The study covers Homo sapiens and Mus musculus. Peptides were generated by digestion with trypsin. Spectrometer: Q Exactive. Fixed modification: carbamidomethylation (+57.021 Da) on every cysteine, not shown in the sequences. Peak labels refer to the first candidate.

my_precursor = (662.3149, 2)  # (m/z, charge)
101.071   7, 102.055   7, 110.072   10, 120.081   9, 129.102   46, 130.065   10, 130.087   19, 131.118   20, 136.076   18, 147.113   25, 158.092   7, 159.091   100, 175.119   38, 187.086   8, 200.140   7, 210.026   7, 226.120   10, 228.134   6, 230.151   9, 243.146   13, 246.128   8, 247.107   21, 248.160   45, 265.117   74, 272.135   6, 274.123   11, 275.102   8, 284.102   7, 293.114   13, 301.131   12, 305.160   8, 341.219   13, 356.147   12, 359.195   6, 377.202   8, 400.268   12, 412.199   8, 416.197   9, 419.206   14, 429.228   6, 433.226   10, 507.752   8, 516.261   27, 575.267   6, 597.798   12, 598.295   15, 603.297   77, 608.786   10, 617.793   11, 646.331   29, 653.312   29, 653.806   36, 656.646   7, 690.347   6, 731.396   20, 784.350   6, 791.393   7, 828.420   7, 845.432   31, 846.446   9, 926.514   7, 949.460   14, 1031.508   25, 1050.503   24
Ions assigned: {"Imm-W": 159.09, "y5": 603.30, "a2": 265.12, "y1-H2O": 129.10, "y2": 248.16, "precursor-NH3++": 653.81, "y7": 845.43, "precursor-H2O++": 653.31, "y8++": 516.26, "y1": 147.11, "y8": 1031.51, "y6": 731.40, "y1-NH3": 130.09, "Imm-Y": 136.08, "y9++ iso1": 598.30, "b2": 293.11, "NK internal": 243.15, "y9++": 597.80, "WN internal": 301.13, "PEE internal": 356.15, "y2-H2O": 230.15, "y8-NH3++": 507.75, "y3": 377.20, "b2-H2O": 275.10, "y7-NH3": 828.42, "a1": 102.06, "y3-H2O": 359.20}
Rank 1: EYWNKPEETK
Match probability: 99%
Modifications: none; Chemical formula: C60H86N14O20; Monoisotopic mass: 1322.6143 Da; Precursor error: +0.7 ppm; Share of listed intensity explained: 63%; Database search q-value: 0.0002; From protein: Malonate--CoA ligase ACSF3, mitochondrial (ACSF3, Q4G176); Protein positions: 435-444; Stretches of unproven order: P6-E7